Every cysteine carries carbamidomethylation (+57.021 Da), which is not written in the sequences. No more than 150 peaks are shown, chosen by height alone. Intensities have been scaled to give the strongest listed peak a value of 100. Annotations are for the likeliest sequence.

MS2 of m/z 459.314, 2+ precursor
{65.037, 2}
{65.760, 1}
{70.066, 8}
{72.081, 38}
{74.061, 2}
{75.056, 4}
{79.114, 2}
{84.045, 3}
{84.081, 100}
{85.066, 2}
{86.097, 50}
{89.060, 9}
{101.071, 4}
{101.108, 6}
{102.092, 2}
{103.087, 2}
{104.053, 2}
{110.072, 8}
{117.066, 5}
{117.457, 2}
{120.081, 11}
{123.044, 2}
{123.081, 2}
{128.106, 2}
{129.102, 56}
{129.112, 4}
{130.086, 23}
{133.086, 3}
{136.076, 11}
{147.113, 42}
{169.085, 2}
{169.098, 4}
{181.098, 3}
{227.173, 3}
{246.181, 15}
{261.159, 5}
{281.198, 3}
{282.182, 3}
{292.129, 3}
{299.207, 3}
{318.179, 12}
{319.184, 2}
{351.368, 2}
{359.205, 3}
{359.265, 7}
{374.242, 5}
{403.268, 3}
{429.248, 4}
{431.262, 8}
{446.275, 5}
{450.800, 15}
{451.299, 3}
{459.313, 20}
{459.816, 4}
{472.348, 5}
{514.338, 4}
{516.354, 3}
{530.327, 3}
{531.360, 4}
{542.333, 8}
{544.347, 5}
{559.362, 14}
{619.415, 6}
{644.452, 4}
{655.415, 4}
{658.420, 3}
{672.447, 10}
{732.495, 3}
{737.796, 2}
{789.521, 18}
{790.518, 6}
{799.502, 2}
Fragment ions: imm K-NH3 at 84.081 | y1-H2O at 129.102 | imm L/I at 86.097 | y1 at 147.113 | imm V at 72.081 | y1-NH3 at 130.086 | p^2 at 459.313 | y7 at 789.521 | y2 at 246.181 | p-NH3^2 at 450.800 | b5 at 559.362 | int GLF at 318.179 | imm F at 120.081 | b6 at 672.447 | int GLFI at 431.262 | b5-NH3 at 542.333 | y3 at 359.265 | a1 at 101.108 | y7 isotope at 790.518 | y5 at 619.415 | int LF at 261.159 | y4 at 472.348 | int LFI at 374.242 | b4 at 446.275 | a6 at 644.452 | b4-NH3 at 429.248 | b2-NH3 at 169.098 | b6-NH3 at 655.415 | p^2 isotope at 459.816 | y6 at 732.495 | b3 at 299.207 | p-NH3^2 isotope at 451.299 | b3-H2O at 281.198 | b3-NH3 at 282.182 | int IL at 227.173 | int GLF isotope at 319.184
Suggested sequence: KGLFILVK (confidence 99%)
Chemical formula: C46H80N10O9
Share of listed intensity explained: 81%
Cleavages seen: 7 of 7
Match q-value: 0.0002

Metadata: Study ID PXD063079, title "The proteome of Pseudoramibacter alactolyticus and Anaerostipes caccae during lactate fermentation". The study covers Anaerostipes caccae and Pseudoramibacter alactolyticus. Experimental condition: material: cells; time: mid-exponential phase. Proteins were proteolysed with trypsin. The fragmentation method was HCD, and the measurements were made on Q Exactive.